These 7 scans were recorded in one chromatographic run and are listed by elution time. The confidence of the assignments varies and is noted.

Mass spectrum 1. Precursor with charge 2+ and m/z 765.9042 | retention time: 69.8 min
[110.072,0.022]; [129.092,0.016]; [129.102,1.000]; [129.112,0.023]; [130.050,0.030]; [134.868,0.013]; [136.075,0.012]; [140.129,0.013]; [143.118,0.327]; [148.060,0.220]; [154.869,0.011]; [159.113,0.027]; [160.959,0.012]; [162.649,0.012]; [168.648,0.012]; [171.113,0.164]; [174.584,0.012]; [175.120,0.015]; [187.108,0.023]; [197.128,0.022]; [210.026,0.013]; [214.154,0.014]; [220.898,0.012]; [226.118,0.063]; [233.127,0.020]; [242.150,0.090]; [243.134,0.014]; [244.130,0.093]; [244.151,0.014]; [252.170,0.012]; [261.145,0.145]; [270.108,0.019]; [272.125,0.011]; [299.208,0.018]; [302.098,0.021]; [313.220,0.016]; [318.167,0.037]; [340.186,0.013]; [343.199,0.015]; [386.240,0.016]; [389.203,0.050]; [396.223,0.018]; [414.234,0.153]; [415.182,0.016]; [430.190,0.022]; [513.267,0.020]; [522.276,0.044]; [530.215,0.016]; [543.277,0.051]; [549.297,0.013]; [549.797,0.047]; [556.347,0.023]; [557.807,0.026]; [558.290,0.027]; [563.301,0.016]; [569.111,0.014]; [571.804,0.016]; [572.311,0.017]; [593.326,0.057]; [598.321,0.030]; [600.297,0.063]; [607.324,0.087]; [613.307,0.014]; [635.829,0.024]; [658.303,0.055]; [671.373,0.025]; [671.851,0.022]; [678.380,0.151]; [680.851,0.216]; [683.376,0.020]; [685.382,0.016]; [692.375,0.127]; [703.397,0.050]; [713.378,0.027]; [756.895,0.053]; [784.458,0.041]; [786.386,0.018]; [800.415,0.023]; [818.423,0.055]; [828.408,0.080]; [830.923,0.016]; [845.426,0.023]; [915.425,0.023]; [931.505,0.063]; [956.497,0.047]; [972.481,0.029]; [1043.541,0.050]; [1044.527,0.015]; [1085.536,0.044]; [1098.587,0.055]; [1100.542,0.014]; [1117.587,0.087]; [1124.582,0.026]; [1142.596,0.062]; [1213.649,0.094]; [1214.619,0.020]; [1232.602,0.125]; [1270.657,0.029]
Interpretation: GIKDEGLDKSVAGLE - 0.75
Fragment annotation: 148.060 = y1, 261.145 = y2, 318.167 = y3, 389.203 = y4, 703.397 = y7, 818.423 = y8, 931.505 = y9, 1117.587 = y11, 1232.602 = y12, 680.851 = y13^2, 171.113 = b2, 299.208 = b3, 414.234 = b4, 543.277 = b5, 600.297 = b6, 713.378 = b7, 828.408 = b8, 956.497 = b9, 1043.541 = b10, 522.276 = b10^2, 1142.596 = b11, 571.804 = b11^2, 1213.649 = b12, 607.324 = b12^2, 1270.657 = b13, 635.829 = b13^2, 692.375 = b14^2, 130.050 = y1-H2O, 243.134 = y2-H2O, 685.382 = y7-H2O, 343.199 = y7-H2O^2, 800.415 = y8-H2O, 1100.542 = y11-NH3, 671.851 = y13-H2O^2, 396.223 = b4-H2O, 513.267 = b10-H2O^2, 1124.582 = b11-H2O, 563.301 = b11-NH3^2, 598.321 = b12-H2O^2, 683.376 = b14-H2O^2, 143.118 = a2, 386.240 = a4, 756.895 = precursor-H2O^2, 159.113 = int(SV-CO), 187.108 = int(SV), 242.150 = int(AGL), 244.130 = int(KD), 302.098 = int(DEG), 415.182 = int(DEGL), 430.190 = int(KDEG)

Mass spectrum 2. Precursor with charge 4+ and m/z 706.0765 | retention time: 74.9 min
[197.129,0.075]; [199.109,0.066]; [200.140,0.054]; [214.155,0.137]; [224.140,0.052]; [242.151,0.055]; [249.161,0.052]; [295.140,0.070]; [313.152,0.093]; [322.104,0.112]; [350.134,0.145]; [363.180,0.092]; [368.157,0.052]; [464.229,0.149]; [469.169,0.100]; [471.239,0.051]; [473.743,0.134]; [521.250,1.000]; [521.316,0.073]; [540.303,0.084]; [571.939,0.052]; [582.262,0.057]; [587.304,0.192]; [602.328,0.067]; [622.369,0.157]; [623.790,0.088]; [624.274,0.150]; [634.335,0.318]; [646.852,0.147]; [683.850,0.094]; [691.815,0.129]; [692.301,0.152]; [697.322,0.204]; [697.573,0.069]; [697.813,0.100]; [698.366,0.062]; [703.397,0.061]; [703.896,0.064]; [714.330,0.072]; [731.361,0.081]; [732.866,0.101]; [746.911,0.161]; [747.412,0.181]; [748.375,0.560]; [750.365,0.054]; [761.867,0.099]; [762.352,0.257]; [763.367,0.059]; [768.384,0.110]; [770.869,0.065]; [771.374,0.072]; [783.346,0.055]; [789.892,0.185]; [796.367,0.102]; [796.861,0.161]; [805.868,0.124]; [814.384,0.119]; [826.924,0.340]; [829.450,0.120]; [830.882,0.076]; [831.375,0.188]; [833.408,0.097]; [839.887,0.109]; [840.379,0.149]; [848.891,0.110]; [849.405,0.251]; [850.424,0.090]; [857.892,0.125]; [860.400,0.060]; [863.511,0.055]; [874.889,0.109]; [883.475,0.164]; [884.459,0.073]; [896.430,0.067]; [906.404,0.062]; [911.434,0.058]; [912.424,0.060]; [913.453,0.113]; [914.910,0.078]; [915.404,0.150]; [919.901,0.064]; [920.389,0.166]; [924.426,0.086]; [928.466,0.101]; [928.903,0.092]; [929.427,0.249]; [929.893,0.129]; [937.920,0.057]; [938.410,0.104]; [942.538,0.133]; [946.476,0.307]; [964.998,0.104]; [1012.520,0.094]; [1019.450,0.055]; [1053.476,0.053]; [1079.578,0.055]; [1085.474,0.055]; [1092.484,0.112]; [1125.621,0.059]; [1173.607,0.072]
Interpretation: QLGFQHTEEHGYLSSC[+57.0215]PTNLGTGMR as its M+1 isotope - 0.90
Modifications: carbamidomethylation on C16
Fragment annotation: 363.180 = y3, 464.229 = y4, 521.250 = y5, 634.335 = y6, 748.375 = y7, 946.476 = y9, 473.743 = y9^2, 697.322 = y13^2, 860.400 = y23^3, 242.151 = b2, 714.330 = b12^2, 770.869 = b13^2, 814.384 = b14^2, 857.892 = b15^2, 937.920 = b16^2, 731.361 = y7-NH3, 928.466 = y9-H2O, 224.140 = b2-H2O, 924.426 = b8-NH3, 1053.476 = b9-NH3, 623.790 = b11-H2O^2, 624.274 = b11-NH3^2, 761.867 = b13-H2O^2, 762.352 = b13-NH3^2, 805.868 = b14-NH3^2, 848.891 = b15-H2O^2, 928.903 = b16-H2O^2, 1085.474 = b19-NH3^2, 214.155 = a2, 295.140 = int(PTN-H2O), 313.152 = int(PTN), 368.157 = int(HTE), 471.239 = int(HGYL), 771.374 = b13^2 iso1

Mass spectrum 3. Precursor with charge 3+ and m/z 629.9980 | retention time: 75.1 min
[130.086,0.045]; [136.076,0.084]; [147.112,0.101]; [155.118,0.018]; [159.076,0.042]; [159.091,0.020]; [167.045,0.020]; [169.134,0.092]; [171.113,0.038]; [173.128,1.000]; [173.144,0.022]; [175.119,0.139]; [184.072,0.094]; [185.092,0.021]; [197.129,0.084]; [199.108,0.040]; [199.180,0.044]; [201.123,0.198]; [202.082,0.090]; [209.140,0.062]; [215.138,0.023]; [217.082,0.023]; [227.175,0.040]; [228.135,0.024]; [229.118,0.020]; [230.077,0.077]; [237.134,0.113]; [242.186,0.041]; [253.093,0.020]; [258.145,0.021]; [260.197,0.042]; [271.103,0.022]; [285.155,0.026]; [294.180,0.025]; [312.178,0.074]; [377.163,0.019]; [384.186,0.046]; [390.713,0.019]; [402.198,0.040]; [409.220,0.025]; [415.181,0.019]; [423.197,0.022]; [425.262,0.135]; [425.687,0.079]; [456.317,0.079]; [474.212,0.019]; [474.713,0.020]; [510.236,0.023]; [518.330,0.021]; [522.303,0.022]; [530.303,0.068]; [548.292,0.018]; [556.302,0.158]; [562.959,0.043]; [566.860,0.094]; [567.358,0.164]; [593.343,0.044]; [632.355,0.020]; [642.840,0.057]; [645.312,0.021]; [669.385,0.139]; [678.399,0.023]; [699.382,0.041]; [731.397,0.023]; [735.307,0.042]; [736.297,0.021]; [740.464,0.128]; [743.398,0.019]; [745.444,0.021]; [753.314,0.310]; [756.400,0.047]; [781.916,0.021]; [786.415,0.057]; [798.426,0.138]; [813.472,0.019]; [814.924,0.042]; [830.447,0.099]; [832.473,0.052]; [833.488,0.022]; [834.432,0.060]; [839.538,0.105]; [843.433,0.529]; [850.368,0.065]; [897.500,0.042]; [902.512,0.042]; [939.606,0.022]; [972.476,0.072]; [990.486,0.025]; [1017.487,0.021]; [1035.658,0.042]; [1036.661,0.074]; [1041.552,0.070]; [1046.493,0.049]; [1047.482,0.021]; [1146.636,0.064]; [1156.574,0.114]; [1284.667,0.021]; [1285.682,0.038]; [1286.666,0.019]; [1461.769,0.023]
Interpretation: SLGGSSLKDGSVELMLHR as its M+2 isotope - 0.99
Modifications: none | Protein match: Alpha-mannosidase (NEMVEDRAFT_v1g244860, A7SFA1)
Fragment annotation: 175.119 = y1, 312.178 = y2, 425.262 = y3, 556.302 = y4, 669.385 = y5, 798.426 = y6, 897.500 = y7, 1041.552 = y9, 1156.574 = y10, 1284.667 = y11, 642.840 = y11^2, 699.382 = y12^2, 786.415 = y14^2, 814.924 = y15^2, 843.433 = y16^2, 201.123 = b2, 258.145 = b3, 402.198 = b5, 390.713 = y6-H2O^2, 834.432 = y16-H2O^2, 384.186 = b5-H2O, 173.128 = a2, 171.113 = int(LG), 184.072 = int(GGS-H2O), 202.082 = int(GGS), 228.135 = int(LGG), 229.118 = int(VE), 242.186 = int(LK), 1285.682 = y11 iso1

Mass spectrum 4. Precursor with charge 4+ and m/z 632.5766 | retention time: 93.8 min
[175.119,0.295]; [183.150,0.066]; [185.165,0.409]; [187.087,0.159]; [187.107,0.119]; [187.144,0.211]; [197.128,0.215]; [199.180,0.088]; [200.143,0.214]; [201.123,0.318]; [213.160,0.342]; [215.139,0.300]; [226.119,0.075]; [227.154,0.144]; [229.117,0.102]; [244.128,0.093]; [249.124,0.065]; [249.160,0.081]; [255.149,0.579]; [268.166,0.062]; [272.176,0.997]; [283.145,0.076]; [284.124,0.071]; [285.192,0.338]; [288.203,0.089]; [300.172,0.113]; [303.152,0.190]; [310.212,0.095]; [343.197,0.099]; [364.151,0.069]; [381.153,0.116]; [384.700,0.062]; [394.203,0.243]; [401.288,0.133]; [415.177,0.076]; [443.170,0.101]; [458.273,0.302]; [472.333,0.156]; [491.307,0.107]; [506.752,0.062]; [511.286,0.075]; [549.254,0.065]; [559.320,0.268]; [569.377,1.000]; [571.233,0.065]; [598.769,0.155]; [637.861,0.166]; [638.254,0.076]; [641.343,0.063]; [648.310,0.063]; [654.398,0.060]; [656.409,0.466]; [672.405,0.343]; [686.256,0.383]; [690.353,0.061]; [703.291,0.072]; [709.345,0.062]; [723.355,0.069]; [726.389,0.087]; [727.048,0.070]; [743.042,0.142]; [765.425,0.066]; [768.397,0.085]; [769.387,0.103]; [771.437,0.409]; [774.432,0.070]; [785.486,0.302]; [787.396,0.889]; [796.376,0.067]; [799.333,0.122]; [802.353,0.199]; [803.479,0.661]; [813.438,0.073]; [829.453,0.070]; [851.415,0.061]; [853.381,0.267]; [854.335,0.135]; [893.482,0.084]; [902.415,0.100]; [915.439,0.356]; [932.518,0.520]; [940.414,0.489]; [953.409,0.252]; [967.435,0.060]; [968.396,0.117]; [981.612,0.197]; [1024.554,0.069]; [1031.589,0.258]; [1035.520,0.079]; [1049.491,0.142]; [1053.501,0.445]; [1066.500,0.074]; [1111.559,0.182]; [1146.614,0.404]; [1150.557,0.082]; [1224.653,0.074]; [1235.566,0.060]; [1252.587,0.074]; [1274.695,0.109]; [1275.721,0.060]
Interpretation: WISSMHQDPAVKDVEFSPALLR as its M+1 isotope - 0.99
Modifications: none | Protein match: Glutathione S-transferase omega (NEMVEDRAFT_v1g210927, A7SEA2)
Fragment annotation: 175.119 = y1, 288.203 = y2, 401.288 = y3, 569.377 = y5, 285.192 = y5^2, 656.409 = y6, 803.479 = y7, 932.518 = y8, 1031.589 = y9, 1146.614 = y10, 637.861 = y11^2, 771.437 = y14^2, 641.343 = y17^3, 743.042 = y20^3, 300.172 = b2, 1252.587 = b11, 709.345 = b19^3, 968.396 = b8-NH3, 1235.566 = b11-NH3, 272.176 = a2, 268.166 = int(PAV), 284.124 = int(DPA), 343.197 = int(VKD), 364.151 = int(EFS), 381.153 = int(HQD), 443.170 = int(SSMH), 511.286 = int(PAVKD)

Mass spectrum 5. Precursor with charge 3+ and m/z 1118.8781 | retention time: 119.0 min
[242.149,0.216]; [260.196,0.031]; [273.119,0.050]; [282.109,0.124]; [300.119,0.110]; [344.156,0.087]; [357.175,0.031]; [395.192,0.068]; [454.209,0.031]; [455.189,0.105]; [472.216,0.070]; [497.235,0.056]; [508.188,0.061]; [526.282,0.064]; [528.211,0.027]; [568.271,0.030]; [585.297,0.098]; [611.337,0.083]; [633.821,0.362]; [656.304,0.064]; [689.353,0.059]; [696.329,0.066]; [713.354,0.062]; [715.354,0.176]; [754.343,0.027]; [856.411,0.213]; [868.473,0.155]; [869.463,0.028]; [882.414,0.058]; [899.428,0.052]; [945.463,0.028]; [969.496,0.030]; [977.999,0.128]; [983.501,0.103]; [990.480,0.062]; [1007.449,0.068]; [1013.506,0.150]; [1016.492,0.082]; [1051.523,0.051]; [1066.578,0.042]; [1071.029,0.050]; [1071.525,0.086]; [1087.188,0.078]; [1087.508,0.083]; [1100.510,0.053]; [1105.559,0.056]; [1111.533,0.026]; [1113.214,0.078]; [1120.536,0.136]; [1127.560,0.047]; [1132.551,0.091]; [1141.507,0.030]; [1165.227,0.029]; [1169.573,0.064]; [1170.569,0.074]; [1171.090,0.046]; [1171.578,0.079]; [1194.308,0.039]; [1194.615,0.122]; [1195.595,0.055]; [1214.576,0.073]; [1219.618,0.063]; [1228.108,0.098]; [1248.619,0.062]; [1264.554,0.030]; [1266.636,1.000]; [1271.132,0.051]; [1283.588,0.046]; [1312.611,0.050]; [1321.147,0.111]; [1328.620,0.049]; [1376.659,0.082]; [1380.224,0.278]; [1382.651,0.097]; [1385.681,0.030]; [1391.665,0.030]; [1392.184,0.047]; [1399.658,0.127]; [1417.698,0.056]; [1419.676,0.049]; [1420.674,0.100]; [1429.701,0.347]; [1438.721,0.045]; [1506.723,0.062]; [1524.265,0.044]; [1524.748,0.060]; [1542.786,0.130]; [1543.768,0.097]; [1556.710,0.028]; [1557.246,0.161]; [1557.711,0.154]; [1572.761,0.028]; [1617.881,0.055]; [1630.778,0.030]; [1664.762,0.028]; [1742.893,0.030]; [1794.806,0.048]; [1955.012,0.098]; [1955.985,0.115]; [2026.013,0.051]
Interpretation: IQTGNAQWNSLDAPDSLLYPWDEKSTYIK as its M+1 isotope - 0.98
Modifications: none | Protein match: Cytoplasmic aconitate hydratase (NEMVEDRAFT_v1g93721, A7RU37)
Fragment annotation: 260.196 = y2, 611.337 = y5, 868.473 = y7, 983.501 = y8, 1169.573 = y9, 1266.636 = y10, 633.821 = y10^2, 1429.701 = y11, 715.354 = y11^2, 1542.786 = y12, 1742.893 = y14, 977.999 = y16^2, 2026.013 = y17, 1013.506 = y17^2, 1071.029 = y18^2, 1127.560 = y19^2, 1171.090 = y20^2, 1228.108 = y21^2, 1321.147 = y22^2, 1420.674 = y24^2, 242.149 = b2, 585.297 = b6, 713.354 = b7, 899.428 = b8, 1100.510 = b10, 1328.620 = b12, 1399.658 = b13, 1248.619 = y10-H2O, 1524.748 = y12-H2O, 969.496 = y16-NH3^2, 1312.611 = y22-NH3^2, 1376.659 = y23-NH3^2, 497.235 = b5-NH3, 568.271 = b6-NH3, 696.329 = b7-NH3, 882.414 = b8-NH3, 1195.595 = b11-H2O, 1382.651 = b13-NH3, 1794.806 = b17-NH3, 273.119 = int(TGN), 282.109 = int(PDS-H2O), 300.119 = int(PDS), 344.156 = int(TGNA), 526.282 = int(PDSLL), 528.211 = int(PWDE), 656.304 = int(PWDEK), 689.353 = int(PDSLLY), 1071.525 = y18^2 iso1, 1170.569 = y9 iso1, 1171.578 = y9 iso2

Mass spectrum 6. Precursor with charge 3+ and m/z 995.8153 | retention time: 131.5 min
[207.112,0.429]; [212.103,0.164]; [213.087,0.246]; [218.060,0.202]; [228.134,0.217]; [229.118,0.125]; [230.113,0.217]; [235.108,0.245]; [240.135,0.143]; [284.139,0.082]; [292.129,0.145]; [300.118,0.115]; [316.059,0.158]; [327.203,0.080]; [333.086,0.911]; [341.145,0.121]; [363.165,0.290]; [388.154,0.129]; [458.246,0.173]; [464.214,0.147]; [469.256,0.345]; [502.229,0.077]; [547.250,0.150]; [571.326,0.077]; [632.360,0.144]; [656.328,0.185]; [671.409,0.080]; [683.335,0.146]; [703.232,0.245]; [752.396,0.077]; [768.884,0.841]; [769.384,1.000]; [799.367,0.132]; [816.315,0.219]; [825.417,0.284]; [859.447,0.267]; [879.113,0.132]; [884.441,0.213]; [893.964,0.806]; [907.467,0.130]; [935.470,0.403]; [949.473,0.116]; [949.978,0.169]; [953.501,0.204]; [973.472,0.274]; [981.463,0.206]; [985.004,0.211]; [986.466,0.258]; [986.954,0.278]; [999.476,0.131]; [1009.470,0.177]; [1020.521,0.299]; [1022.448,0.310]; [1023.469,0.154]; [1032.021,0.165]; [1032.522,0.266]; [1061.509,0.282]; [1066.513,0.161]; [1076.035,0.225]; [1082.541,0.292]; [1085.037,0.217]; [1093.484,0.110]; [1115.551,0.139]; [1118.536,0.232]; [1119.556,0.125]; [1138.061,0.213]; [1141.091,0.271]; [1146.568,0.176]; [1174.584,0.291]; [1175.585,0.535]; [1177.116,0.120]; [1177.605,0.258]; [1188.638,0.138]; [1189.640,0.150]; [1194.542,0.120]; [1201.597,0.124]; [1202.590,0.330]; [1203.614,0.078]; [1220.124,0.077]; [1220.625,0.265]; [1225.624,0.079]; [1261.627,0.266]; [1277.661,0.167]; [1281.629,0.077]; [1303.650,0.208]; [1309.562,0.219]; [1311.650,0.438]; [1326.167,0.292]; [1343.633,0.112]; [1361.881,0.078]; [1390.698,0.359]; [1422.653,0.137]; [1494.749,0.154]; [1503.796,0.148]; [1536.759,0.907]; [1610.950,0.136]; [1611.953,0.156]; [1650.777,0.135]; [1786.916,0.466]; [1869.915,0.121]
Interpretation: C[+57.0215]GDPDSALQAVGYIPQHLSDFKDFFR as its M+2 isotope - 0.90
Modifications: carbamidomethylation on C1 | Protein match: Nuclear pore protein (NEMVEDRAFT_v1g242660, A7S3U8)
Fragment annotation: 469.256 = y3, 859.447 = y6, 1061.509 = y8, 1174.584 = y9, 1311.650 = y10, 656.328 = y10^2, 1536.759 = y12, 768.884 = y12^2, 1869.915 = y15, 935.470 = y15^2, 985.004 = y16^2, 1020.521 = y17^2, 1141.091 = y19^2, 1220.124 = y21^2, 1326.167 = y23^2, 884.441 = y23^3, 218.060 = b2, 333.086 = b3, 703.232 = b7, 816.315 = b8, 1076.035 = y18-NH3^2, 228.134 = int(AVG), 300.118 = int(PDS), 769.384 = y12^2 iso1, 1175.585 = y9 iso1, 1220.625 = y21^2 iso1

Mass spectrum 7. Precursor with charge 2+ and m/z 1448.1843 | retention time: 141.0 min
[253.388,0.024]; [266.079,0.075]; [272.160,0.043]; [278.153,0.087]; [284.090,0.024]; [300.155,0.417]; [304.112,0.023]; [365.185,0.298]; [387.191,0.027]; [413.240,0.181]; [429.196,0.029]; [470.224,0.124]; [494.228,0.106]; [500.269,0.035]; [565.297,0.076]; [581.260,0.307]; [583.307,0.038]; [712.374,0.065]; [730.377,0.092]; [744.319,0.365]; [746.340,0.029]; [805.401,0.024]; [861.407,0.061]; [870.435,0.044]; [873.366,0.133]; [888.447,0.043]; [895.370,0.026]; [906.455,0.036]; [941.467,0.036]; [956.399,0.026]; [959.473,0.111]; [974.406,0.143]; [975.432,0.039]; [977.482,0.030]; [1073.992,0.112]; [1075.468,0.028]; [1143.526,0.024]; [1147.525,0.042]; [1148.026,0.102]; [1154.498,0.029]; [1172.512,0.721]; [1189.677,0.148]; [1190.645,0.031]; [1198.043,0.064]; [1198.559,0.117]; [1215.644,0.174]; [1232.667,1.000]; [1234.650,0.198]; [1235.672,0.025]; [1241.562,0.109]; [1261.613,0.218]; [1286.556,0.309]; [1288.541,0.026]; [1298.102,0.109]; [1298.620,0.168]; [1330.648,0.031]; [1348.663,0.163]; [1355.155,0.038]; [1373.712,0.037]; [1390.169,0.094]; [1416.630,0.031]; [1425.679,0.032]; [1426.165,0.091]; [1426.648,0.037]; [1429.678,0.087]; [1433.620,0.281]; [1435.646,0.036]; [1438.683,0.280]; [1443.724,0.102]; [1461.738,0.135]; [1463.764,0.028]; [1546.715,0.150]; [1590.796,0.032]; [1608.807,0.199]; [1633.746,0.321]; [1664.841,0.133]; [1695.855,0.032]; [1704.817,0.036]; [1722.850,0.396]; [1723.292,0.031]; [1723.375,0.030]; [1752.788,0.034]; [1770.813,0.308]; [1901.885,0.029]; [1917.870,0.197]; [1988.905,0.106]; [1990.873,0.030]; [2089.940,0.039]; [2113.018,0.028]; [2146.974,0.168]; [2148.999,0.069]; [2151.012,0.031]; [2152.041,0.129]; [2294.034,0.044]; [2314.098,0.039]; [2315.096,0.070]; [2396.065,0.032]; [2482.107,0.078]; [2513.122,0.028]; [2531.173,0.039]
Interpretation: DAILSTFGTAFHSIFNPTTEYSESMK as its M+1 isotope - 0.99
Modifications: none | Protein match: NAD(P)-binding domain-containing protein (NEMVEDRAFT_v1g217783, A7SUR8)
Fragment annotation: 278.153 = y2, 365.185 = y3, 494.228 = y4, 581.260 = y5, 744.319 = y6, 873.366 = y7, 974.406 = y8, 1075.468 = y9, 1172.512 = y10, 1286.556 = y11, 1433.620 = y12, 1546.715 = y13, 1633.746 = y14, 1770.813 = y15, 1917.870 = y16, 1988.905 = y17, 2089.940 = y18, 2146.974 = y19, 1073.992 = y19^2, 2294.034 = y20, 1147.525 = y20^2, 1198.043 = y21^2, 2482.107 = y22, 1241.562 = y22^2, 1298.102 = y23^2, 1390.169 = y25^2, 300.155 = b3, 413.240 = b4, 500.269 = b5, 805.401 = b8, 906.455 = b9, 977.482 = b10, 1261.613 = b12, 1348.663 = b13, 1461.738 = b14, 1608.807 = b15, 1722.850 = b16, 2151.012 = b20, 2314.098 = b21, 956.399 = y8-H2O, 1154.498 = y10-H2O, 1752.788 = y15-H2O, 583.307 = b6-H2O, 730.377 = b7-H2O, 888.447 = b9-H2O, 959.473 = b10-H2O, 1330.648 = b13-H2O, 1443.724 = b14-H2O, 1590.796 = b15-H2O, 1704.817 = b16-H2O, 2513.122 = b23-NH3, 272.160 = a3, 1438.683 = precursor-H2O^2, 304.112 = int(SES), 429.196 = int(PTTE), 1148.026 = y20^2 iso1, 2315.096 = b21 iso1

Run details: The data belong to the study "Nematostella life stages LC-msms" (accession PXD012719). Taxon: Nematostella vectensis. Digestion: trypsin. Note that the data were acquired on Q Exactive with HCD fragmentation.